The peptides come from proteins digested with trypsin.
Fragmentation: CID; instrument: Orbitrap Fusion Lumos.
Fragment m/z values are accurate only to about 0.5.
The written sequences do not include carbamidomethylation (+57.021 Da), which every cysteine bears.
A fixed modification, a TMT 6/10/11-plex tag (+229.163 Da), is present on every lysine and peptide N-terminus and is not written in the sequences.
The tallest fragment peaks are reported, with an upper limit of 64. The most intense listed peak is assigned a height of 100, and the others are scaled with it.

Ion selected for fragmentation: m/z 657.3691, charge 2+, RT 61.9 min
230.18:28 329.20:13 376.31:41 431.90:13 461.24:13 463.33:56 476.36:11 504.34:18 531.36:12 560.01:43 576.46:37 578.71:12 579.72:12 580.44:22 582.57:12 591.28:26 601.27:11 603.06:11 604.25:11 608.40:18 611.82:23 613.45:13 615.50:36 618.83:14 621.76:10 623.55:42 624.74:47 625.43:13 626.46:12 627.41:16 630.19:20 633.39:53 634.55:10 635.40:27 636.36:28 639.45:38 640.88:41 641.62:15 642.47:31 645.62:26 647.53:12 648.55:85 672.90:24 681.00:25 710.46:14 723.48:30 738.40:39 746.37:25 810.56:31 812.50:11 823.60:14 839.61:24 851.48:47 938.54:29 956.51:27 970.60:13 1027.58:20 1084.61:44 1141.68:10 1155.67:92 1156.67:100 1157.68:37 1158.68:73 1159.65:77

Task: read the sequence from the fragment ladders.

For the precursor at m/z 657.3691 in charge state 2+, the neutral mass is 1312.724 Da.

Starting from water plus a proton (19.018), the y series reads from the C-terminus:
y1 376.31: +357.29 = K(+229.16)
y2 463.33: +87.02 = S
y3 576.46: +113.13 = L/I
y4 723.48: +147.02 = F
y5 810.56: +87.08 = S
y6 970.60: +160.04 = C(+57.02)
y7 1027.58: +56.98 = G
Step from the last y ion to MH+: 286.15 = G with the terminal +229.16

Reading from the N-terminal end, the b series starts at a proton (1.007):
b(n) 504.34: +503.33 = possibly C(+57.02) + N, or H + H, after taking off the terminal +229.16
b(n) 591.28: +86.94 = S
b(n) 738.40: +147.12 = F
b(n) 851.48: +113.08 = L/I
b(n) 938.54: +87.06 = S
The gap from the last b ion to the whole peptide (MH+, less water) is 357.18, which corresponds to K(+229.16)

GGCSFLSK is the matched peptide, and its calculated mass is 1312.722 Da. The masses do not tell L from I, so that choice is not read from the ladders.

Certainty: secure
Labelled peaks: y(1) 376.31; y(2) 463.33; a(3) 476.36; b(3) 504.34; y(3) 576.46; b(4) 591.28; prec-H2O 2+ 648.55; y(4) 723.48; b(5) 738.40; y(5) 810.56; b(6) 851.48; b(7) 938.54; y(6) 970.60; y(7) 1027.58